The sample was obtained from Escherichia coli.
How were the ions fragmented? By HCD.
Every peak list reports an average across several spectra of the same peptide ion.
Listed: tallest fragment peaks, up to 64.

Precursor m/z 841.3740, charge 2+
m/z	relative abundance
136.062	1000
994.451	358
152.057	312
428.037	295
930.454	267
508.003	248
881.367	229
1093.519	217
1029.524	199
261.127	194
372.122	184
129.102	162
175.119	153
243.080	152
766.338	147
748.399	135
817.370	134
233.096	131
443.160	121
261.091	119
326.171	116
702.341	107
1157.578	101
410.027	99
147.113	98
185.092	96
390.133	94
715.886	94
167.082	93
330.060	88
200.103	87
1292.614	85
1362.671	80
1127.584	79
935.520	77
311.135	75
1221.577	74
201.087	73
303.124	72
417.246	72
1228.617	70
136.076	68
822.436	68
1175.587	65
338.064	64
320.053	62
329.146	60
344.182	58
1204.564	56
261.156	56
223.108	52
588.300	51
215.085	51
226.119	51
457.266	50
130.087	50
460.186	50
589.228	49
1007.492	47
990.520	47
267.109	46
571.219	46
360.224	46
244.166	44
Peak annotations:
- 175.119: y1
- 417.246: y3
- 766.338: y6
- 881.367: y7
- 994.451: y8
- 1093.519: y9
- 1221.577: y10
- 1292.614: y11
- 261.091: b2
- 390.133: b3
- 589.228: b5
- 702.341: y6-CH4SO
- 817.370: y7-CH4SO
- 930.454: y8-CH4SO
- 1029.524: y9-CH4SO
- 1157.578: y10-CH4SO
- 1228.617: y11-CH4SO
- 243.080: b2-H2O
- 372.122: b3-H2O
- 443.160: b4-H2O
- 571.219: b5-H2O
- 233.096: a2
- 311.135: internal EAQ-H2O
- 329.146: internal EAQ
- 460.186: internal MEAQ
Likeliest peptide: EMEAQVLDSM(+15.99)DLER (prob. 99%)
Monoisotopic mass: 1680.7335 Da
Source protein: Elongation factor 4 (lepA, P60785)
Location: 35-48
Species: Escherichia coli
Stretches of unproven order: E1-M2, S9-D11, L12-E13